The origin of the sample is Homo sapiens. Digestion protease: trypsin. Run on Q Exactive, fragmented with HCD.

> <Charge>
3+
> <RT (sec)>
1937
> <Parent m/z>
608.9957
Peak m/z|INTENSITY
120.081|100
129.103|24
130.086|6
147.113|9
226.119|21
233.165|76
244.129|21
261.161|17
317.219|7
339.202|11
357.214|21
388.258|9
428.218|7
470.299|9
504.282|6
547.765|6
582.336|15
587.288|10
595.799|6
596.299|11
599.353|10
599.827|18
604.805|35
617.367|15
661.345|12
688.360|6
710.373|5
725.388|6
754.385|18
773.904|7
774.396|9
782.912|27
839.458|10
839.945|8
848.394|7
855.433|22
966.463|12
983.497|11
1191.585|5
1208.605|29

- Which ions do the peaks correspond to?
  147.11 is y1+; 317.22 is y3+; 388.26 is y4+; 582.34 is y5+; 754.39 is y7+; 855.43 is y8+; 428.22 is y8++; 983.50 is y9+; 1208.61 is y11+; 604.81 is y11++; 661.35 is y12++; 725.39 is y13++; 782.91 is y14++; 839.46 is y15++; 261.16 is b2+; 504.28 is b4+; 617.37 is b5+; 839.95 is b15++; 129.10 is y1-H2O+; 130.09 is y1-NH3+; 966.46 is y9-NH3+; 547.77 is y10-NH3++; 1191.59 is y11-NH3+; 595.80 is y11-H2O++; 596.30 is y11-NH3++; 773.90 is y14-H2O++; 244.13 is b4-NH3++; 599.35 is b5-H2O+; 774.40 is b14-H2O++; 233.17 is a2+; 226.12 is int. PQ; 339.20 is int. LPQ; 357.21 is int. LDK; 470.30 is int. LDKL; 120.08 is immonium F

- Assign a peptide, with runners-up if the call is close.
  FLDKLPQQTGDH[+57.0215]AGIK - fairly confident, 90%

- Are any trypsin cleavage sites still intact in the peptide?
  Uncut after K4; total 1.

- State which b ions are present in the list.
  b2, b4, b5 and b15.

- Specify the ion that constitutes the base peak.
  The peak at m/z 120.081 comes from immonium F, that is, the immonium ion of phenylalanine.